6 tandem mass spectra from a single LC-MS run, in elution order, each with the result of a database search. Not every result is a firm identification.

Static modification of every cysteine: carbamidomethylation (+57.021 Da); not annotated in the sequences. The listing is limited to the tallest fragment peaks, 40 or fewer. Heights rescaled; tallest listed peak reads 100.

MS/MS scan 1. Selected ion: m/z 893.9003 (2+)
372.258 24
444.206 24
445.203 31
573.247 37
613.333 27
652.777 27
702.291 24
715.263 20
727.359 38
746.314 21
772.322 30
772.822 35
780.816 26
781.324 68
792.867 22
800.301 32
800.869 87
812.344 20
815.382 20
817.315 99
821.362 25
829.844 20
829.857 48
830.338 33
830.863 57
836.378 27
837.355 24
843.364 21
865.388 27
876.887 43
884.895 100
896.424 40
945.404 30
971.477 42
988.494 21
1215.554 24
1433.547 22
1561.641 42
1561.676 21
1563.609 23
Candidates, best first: unidentified

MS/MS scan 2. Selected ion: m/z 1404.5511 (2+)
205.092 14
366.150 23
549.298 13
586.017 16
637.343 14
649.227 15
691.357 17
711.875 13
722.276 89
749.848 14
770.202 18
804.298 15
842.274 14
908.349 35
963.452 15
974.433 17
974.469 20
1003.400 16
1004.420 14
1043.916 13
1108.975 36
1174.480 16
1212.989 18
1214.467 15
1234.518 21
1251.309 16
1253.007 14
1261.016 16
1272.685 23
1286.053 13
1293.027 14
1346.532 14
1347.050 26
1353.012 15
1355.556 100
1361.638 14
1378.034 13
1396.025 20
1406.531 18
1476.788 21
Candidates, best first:
- PGTQGHLGPEKEEEES[Phospho]DGEPEDSSTS, uncertain, 60%
Fragment ions:
mz,ion
722.276,y7
908.349,y9 +GE
691.357,b7
974.469,b10 +GPE
1043.916,b19(2+)
1214.467,b22(2+) +PED
1355.556,prec-H3PO4(2+)
1396.025,prec-NH3(2+)

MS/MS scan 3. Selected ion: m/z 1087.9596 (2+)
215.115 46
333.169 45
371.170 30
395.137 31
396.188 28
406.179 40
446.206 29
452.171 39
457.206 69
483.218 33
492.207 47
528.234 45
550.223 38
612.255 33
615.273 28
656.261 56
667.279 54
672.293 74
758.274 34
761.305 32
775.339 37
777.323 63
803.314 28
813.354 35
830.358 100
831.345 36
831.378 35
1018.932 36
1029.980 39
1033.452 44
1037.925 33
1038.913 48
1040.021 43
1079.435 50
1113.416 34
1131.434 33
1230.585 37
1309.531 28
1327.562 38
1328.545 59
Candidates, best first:
- SSVNSAGSSAPVSTANS[Phospho]TEDAR, uncertain, 40%
- SSVNSAGSSAPVSTANST[Phospho]EDAR, outside chance, 20%
The peaks do not settle the modification site.
Fragment ions, taking the likeliest candidate:
mz,ion
758.274,y6
1131.434,y10
1327.562,y12 +PV
777.323,b9
1033.452,y10-H3PO4
1113.416,y10-H2O
1309.531,y12-H2O
457.206,b5-H2O
528.234,b6-H2O
672.293,b8-H2O
830.358,b10-H2O
831.345,b10-NH3
1079.435,prec-NH3(2+)

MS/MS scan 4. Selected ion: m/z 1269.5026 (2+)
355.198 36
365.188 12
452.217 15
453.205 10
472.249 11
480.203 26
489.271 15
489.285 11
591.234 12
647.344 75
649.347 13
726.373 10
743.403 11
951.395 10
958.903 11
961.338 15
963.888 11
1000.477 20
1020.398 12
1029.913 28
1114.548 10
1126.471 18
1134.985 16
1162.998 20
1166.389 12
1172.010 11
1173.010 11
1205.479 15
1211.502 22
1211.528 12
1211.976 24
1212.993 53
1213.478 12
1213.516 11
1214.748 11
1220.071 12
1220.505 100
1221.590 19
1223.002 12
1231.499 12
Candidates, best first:
- NGPLNES[Phospho]QEDEEDSEHGTSLNR with an M+1 precursor, outside chance, 35%
- N[Deamidated]GPLNESQEDEEDS[Phospho]EHGTSLNR, outside chance, 10%
- NGPLNESQEDEEDS[Phospho]EHGTSLNR with an M+1 precursor, outside chance, 10%
Fragment ions, taking the likeliest candidate:
mz,ion
489.285,y4
647.344,y6 +GT
1000.477,y9 +SEH
1211.976,y21(2+)
472.249,y4-NH3
1162.998,y21-H3PO4(2+)
365.188,b4-NH3

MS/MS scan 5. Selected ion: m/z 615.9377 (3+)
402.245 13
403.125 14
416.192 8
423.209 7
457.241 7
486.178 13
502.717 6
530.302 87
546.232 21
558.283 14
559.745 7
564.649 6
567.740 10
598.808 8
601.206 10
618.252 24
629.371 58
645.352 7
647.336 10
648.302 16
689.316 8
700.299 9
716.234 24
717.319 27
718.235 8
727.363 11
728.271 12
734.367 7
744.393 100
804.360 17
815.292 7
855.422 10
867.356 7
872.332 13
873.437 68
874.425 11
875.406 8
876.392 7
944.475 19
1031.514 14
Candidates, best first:
- SKS[Phospho]MSDVSAEDVQNLR, uncertain, 40%
- S[Phospho]KSMSDVSAEDVQNLR, uncertain, 40%
- SKSMS[Phospho]DVSAEDVQNLR, outside chance, 15%
The peaks do not settle the modification site.
Fragment ions, taking the likeliest candidate:
mz,ion
402.245,y3 +NLR
530.302,y4 +Q
629.371,y5 +V
744.393,y6 +D
873.437,y7 +E
944.475,y8 +A
1031.514,y9 +S
601.206,b5
716.234,b6 +D
815.292,b7 +V
727.363,y6-NH3
855.422,y7-H2O
416.192,b4-H3PO4
618.252,b6-H3PO4
717.319,b7-H3PO4
804.360,b8-H3PO4
875.406,b9-H3PO4
502.717,b10-H3PO4(2+)

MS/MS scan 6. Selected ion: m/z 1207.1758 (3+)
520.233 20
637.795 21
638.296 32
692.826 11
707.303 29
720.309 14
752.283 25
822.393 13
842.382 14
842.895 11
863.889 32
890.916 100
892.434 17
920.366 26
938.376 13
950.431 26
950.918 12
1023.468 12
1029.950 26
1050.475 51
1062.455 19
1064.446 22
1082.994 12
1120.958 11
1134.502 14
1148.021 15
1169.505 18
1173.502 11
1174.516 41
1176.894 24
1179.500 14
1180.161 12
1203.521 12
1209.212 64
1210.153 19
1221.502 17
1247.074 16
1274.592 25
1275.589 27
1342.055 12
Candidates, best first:
- APVSS[Phospho]TESVIQSNT[Phospho]PT[Phospho]PPPSQPLNETAEEESR, outside chance, 20%
- APVS[Phospho]STESVIQSNT[Phospho]PT[Phospho]PPPSQPLNETAEEESR, outside chance, 20%
- APVSS[Phospho]TESVIQS[Phospho]NTPT[Phospho]PPPSQPLNETAEEESR, outside chance, 10%
- APVS[Phospho]STESVIQS[Phospho]NTPT[Phospho]PPPSQPLNETAEEESR, outside chance, 10%
The peaks do not settle the modification site.
Fragment ions, taking the likeliest candidate:
mz,ion
520.233,y4
720.309,y6 +AE
1064.446,y9 +NET
1274.592,y11 +PL
637.795,y11(2+)
842.382,y15(2+)
890.916,y16(2+) +P
1029.950,y18(2+) +PT[Phospho]
752.283,b7
938.376,b9 +SV
692.826,y12-H2O(2+)
920.366,b9-H2O
1174.516,prec-H3PO4(3+)
638.296,y11(2+) isotope
1275.589,y11 isotope

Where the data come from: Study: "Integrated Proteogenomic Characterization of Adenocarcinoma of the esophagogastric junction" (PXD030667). Sampled organism(s): Homo sapiens. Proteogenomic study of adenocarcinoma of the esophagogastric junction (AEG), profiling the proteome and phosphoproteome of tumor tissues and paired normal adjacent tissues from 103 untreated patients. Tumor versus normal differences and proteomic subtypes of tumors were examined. Cleaved with trypsin. Note that the instrument was autoflex.